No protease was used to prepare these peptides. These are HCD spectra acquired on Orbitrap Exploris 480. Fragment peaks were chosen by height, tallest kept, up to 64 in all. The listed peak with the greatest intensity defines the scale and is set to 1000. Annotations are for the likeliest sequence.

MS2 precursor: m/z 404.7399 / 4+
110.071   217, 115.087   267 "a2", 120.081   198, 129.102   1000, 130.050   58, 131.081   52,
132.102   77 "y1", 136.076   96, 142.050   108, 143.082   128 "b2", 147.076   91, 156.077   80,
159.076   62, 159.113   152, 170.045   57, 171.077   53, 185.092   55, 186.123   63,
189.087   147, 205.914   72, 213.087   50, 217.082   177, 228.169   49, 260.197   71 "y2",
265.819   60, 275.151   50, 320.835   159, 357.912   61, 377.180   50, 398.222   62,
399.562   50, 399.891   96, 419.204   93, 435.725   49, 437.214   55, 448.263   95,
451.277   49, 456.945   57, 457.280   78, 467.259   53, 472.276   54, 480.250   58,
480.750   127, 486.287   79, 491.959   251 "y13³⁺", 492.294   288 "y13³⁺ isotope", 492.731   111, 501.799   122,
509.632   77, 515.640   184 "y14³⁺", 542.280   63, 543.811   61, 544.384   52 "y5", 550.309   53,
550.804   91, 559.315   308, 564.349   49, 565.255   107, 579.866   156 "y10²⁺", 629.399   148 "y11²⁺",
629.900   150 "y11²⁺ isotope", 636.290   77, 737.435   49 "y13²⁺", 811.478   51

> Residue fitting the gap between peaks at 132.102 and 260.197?
Gap of 128.095 observed, consistent with residue mass 128.095 for lysine (K).

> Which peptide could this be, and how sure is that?
AASEVKEQTKGKVKL - near certain

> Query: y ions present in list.
y1, y2, y5, y10, y11, y13 and y14.

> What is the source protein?
Protein disulfide-isomerase A6 (PDIA6, Q15084, Homo sapiens), residues 203 to 217.

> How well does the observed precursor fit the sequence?
Since the calculated m/z is 404.7399, the error works out to 0.0 ppm.

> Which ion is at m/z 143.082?
The peak at m/z 143.082 is the ion b2, which here means the first 2 residues (AA), charge 1+.